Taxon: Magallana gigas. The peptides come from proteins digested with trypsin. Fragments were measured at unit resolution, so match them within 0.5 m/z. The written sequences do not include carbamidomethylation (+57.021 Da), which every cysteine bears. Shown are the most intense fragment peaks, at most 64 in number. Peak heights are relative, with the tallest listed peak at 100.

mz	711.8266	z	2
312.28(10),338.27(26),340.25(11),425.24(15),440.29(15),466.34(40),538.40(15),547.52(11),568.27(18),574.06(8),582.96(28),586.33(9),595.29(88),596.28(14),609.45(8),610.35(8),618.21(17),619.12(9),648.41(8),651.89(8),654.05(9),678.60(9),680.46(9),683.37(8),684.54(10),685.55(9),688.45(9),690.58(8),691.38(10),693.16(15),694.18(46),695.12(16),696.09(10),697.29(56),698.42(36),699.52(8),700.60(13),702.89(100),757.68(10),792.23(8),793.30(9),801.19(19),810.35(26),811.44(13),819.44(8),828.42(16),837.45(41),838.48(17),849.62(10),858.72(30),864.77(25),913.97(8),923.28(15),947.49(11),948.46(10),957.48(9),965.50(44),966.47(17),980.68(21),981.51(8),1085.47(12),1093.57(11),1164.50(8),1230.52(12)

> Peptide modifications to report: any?
None to report.

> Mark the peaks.
y2 (338.27) | y3 (466.34) | y4 (595.29) | y6 (837.45) | y7 (965.50) | y8 (1093.57) | y8^2 (547.52) | y9 (1164.50) | y9^2 (582.96) | b5 (586.33) | b7 (828.42) | b8 (957.48) | b9 (1085.47) | y5-18 (690.58) | y5-17 (691.38) | y6-18 (819.44) | y7-18 (947.49) | b4-18 (440.29) | b5-18 (568.27) | b6-18 (697.29) | b7-18 (810.35) | b10-18 (1230.52) | precursor-18^2 (702.89) | y4 M+1 (596.28) | b7-18 M+1 (811.44) | y6 M+1 (838.48) | y7 M+1 (966.47)

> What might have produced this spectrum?
EEAQQEIEQYR - 99%

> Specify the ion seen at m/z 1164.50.
That peak, m/z 1164.50, is y9: the last 9 residues (AQQEIEQYR), charge 1+.

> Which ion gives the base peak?
The m/z 702.89 peak is precursor-18^2, meaning the whole peptide after loss of water.

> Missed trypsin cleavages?
Missed cleavages: none.